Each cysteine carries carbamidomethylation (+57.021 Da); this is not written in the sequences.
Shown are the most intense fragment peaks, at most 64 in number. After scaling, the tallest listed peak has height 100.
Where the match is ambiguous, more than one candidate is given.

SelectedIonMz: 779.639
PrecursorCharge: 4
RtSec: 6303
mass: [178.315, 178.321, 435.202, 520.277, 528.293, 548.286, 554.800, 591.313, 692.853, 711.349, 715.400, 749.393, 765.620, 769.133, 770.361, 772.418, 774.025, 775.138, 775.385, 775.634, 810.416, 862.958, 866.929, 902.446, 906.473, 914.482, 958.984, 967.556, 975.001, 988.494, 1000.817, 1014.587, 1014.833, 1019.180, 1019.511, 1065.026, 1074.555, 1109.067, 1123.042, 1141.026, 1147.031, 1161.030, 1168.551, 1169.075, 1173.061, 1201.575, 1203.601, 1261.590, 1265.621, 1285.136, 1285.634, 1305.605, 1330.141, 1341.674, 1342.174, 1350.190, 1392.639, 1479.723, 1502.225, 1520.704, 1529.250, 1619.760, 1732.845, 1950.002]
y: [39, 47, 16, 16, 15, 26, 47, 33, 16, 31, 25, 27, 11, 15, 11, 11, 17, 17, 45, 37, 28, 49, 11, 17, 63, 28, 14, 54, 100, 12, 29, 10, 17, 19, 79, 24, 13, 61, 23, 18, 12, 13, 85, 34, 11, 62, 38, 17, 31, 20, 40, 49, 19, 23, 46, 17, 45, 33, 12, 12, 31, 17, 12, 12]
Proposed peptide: VNGM[+15.9949]LYVCTPHSQVIALDPDTGKEIWR - 99%
Elemental formula: C137H215N37O42S2 | Calculated mass: 3114.5267 Da | Intensity explained: 63% | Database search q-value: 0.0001
What each peak is: 975.001 z17++, 1168.551 c10, 906.473 z16++, 1201.575 c22++, 862.958 z15++, 1305.605 c11, 1342.174 z23++ iso1, 1392.639 c12, 775.385 parent-NH3++++, 1285.634 z22++ iso1, 1203.601 z21++, 775.634 parent-NH3++++ iso1, 1479.723 c26++, 1265.621 c23++, 711.349 c6, 1000.817 z26+++, 810.416 c7, 914.482 y16++, 749.393 z13++, 548.286 c5, 715.400 z5, 1065.026 c19++, 1341.674 z23++, 1285.136 z22++, 1330.141 c24++, 775.138 parent-H2O++++, 902.446 c16++, 1619.760 c14, 692.853 z12++, 435.202 c4, 958.984 c17++, 1732.845 c15, 1520.704 c13, 1950.002 z17+H, 988.494 z8, 1173.061 c21++, 866.929 c15++, 772.418 z6

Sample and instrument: Recorded for this sample: organism: Homo sapiens; method: Orbitrap Fusion Lumos, trypsin digest, EThcD. Protease used: trypsin. Fragmentation = EThcD.